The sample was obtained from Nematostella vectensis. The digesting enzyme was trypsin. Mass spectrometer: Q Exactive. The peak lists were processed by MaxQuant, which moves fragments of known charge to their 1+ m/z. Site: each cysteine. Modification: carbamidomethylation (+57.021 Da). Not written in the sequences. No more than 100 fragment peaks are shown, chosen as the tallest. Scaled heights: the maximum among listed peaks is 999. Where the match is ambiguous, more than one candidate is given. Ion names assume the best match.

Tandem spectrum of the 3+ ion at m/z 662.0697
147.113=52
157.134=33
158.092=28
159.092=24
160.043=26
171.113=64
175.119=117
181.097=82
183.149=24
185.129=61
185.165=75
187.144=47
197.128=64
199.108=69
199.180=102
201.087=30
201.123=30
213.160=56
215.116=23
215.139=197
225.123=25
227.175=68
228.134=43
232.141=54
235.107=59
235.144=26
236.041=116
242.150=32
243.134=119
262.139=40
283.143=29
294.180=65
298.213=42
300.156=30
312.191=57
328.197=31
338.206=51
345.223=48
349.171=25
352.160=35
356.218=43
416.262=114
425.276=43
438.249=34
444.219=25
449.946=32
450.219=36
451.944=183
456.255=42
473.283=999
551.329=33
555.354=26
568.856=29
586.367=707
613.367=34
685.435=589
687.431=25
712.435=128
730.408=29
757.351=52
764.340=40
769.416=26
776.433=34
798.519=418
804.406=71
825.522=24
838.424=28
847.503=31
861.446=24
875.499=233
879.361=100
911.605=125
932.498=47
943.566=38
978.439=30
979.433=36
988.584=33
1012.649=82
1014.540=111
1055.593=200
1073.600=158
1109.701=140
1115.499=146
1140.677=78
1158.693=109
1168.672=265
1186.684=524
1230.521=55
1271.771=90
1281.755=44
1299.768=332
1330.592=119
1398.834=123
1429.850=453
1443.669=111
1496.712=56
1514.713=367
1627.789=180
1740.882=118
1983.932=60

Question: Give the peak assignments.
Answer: 175.119 is y1 | 232.141 is y2 | 345.223 is y3 | 416.262 is y4 | 473.283 is y5 | 586.367 is y6 | 685.435 is y7 | 798.519 is y8 | 911.605 is y9 | 1012.649 is y10 | 1109.701 is y11 | 555.354 is y11^2+ | 613.367 is b6 | 712.435 is b7 | 875.499 is b8 | 438.249 is b8^2+ | 1073.600 is b10 | 1186.684 is b11 | 1299.768 is b12 | 1398.834 is b13 | 158.092 is y1-17 | 215.116 is y2-17 | 328.197 is y3-17 | 456.255 is y5-17 | 1055.593 is b10-18 | 1168.672 is b11-18 | 1281.755 is b12-18 | 847.503 is a8 | 1158.693 is a11 | 1271.771 is a12 | 157.134 is int AL-28 | 171.113 is int VA | 181.097 is int PT-18 | 185.129 is int AL | 185.165 is int IV-28 | 187.144 is int TI-28 | 197.128 is int TI-18 | 199.108 is int PT | 199.180 is int II-28 | 201.087 is int AE | 213.160 is int IV | 215.139 is int TI | 227.175 is int II | 228.134 is int GVA | 242.150 is int LGA | 294.180 is int PTI-18 | 300.156 is int VAE | 312.191 is int PTI | 425.276 is int PTII

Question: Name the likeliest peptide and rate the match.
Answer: KKGVAEVYPTIIVLGALGR
Match confidence: 99%
Other possibilities: none in contention